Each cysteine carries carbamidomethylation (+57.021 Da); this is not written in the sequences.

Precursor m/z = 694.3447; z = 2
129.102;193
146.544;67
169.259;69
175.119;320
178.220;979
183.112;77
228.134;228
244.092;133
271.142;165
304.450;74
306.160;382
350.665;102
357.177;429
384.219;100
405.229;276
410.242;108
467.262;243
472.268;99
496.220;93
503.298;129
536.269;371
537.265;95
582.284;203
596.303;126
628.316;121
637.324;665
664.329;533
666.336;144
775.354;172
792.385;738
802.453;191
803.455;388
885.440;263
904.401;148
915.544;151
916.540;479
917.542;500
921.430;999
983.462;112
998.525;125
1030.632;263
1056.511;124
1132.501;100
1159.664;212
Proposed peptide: [Gln->pyro-Glu]-QLK[GG]EQQMVMR
Match confidence: 0.99
Formula: C57H98N18O18S2
Calculated mass: 1386.6748 Da
Precursor error: +0.0 ppm
Explained intensity: 40%
Cleavages seen: 8 of 9
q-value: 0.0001
Observed mass: 1386.675 Da
Identified fragments:
y1 +R: 175.12
y2 +M: 306.16
y3 +V: 405.23
y4 +M: 536.27
y5 +Q: 664.33
y6 +Q: 792.39
y7 +E: 921.43
y8++ +K[GG]: 582.28
b3 +[Gln->pyro-Glu]-QLK[GG]: 467.26
b4 +E: 596.30
b7 +QQM: 983.46
y6-NH3: 775.35
y7-NH3: 904.40

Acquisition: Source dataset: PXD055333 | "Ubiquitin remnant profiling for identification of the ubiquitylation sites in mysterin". Sample: Homo sapiens. Experimental condition: strain: HEK293T; material: cells; genotype: mysterin RING finger and ATPase mutant (H4014N/K2426A/K2775A) overexpression; extract: K-ε-GG ubiquitin remnant peptide enrichment. The protein sample was treated with trypsin for digestion. Recorded with HCD fragmentation (instrument: Orbitrap Fusion Lumos).